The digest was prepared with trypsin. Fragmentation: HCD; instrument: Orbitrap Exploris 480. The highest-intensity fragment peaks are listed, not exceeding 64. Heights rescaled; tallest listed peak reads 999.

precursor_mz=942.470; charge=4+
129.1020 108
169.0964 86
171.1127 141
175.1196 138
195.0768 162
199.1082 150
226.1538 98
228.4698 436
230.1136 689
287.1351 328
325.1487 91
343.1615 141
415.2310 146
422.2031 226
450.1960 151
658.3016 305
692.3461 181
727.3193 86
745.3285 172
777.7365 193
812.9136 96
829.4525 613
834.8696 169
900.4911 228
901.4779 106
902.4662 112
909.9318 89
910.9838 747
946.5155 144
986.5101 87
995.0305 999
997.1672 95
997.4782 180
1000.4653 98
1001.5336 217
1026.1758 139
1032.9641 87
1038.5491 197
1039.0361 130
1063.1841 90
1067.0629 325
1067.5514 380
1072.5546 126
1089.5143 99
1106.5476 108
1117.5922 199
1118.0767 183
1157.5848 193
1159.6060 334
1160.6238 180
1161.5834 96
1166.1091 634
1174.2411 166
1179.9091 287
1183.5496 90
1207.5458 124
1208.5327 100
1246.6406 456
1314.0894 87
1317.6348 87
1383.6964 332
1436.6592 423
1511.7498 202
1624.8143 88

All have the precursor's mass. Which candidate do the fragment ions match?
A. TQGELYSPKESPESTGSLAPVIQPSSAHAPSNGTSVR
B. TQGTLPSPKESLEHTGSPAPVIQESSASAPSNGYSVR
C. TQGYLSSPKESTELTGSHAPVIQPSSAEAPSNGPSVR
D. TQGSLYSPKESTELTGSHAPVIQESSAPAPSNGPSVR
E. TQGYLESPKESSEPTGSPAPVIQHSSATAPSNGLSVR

E = TQGYLESPKESSEPTGSPAPVIQHSSATAPSNGLSVR. Matched b and y ions by option: 10 for A, 5 for B, 6 for C, 4 for D and 28 for E.

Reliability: 0.99
Marked peaks: {"internal PA": 169.0964, "internal GL": 171.1127, "y(1)": 175.1196, "internal PT": 199.1082, "internal PK": 226.1538, "b(2)": 230.1136, "b(3)": 287.1351, "internal PTGS": 343.1615, "y(8)++": 415.2310, "a(4)": 422.2031, "b(4)": 450.1960, "internal PKESSE": 658.3016, "y(14)++": 692.3461, "y(24)+++": 777.7365, "y(16)++": 812.9136, "y(8)": 829.4525, "y(9)": 900.4911, "y(18)-NH3++": 902.4662, "y(18)++": 910.9838, "y(19)++": 946.5155, "b(9)-H2O": 986.5101, "y(20)++": 995.0305, "y(10)": 1001.5336, "y(21)++": 1038.5491, "y(22)++": 1067.0629, "y(11)": 1072.5546, "y(33)+++": 1106.5476, "y(23)++": 1117.5922, "y(24)-NH3++": 1157.5848, "y(12)": 1159.6060, "y(24)++": 1166.1091, "y(35)+++": 1179.9091, "y(13)": 1246.6406, "y(27)++": 1317.6348, "y(14)": 1383.6964, "b(13)": 1436.6592, "y(15)": 1511.7498, "y(16)": 1624.8143}